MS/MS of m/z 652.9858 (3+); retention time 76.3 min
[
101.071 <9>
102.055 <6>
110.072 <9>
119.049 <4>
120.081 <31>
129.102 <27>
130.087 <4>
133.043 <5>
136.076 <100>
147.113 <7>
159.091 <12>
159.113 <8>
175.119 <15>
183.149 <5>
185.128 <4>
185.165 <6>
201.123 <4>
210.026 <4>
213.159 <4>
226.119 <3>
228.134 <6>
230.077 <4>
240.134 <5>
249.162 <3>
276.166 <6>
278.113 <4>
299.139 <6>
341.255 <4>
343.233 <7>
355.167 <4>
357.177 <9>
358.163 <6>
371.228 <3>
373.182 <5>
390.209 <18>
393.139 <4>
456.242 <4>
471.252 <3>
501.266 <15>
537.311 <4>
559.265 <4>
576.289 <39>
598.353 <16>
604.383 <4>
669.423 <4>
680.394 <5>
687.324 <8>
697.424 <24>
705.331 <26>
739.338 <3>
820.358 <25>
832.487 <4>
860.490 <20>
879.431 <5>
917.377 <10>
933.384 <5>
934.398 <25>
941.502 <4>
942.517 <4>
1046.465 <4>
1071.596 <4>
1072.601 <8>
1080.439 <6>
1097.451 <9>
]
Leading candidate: KIVQEVYYNDEWNTR
Confidence: 99%
Theoretical neutral mass: 1955.9377 Da; Mass error: -1.1 ppm; Matched intensity: 66%; Backbone bonds with an ion: 11 of 14; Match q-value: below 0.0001; Precursor neutral mass: 1955.936 Da; Residues the ladder does not order: K1-V3, Q4-E5
Marked peaks: 101.071 immonium Q, 102.055 immonium E, 136.076 immonium Y, 159.091 immonium W, 175.119 y1, 185.165 int IV-28, 213.159 int IV, 228.134 int VQ, 230.077 int ND, 276.166 y2, 278.113 int YN, 341.255 b3, 357.177 int VQE, 373.182 y3-17, 390.209 y3, 393.139 int YND, 456.242 int VQEV, 559.265 y4-17, 576.289 y4, 598.353 b5, 680.394 b6-17, 687.324 y5-18, 697.424 b6, 705.331 y5, 820.358 y6, 832.487 a7, 860.490 b7, 917.377 y7-17, 934.398 y7, 1080.439 y8-17

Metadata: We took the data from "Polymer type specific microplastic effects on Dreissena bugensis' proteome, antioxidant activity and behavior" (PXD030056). The sample was taken from Dreissena rostriformis bugensis. Digestive gland lysed in urea/thiourea/CHAPS buffer, sonicated, reduced, alkylated and trypsin-digested in solution; nano-LC on PepMap C18 (50 cm) with 170 min gradient; Q Exactive HF-X data-dependent acquisition, top 15. Recorded for this sample: material: digestive gland. Protease for the digest: trypsin. What were the spectra measured on? Q Exactive HF-X.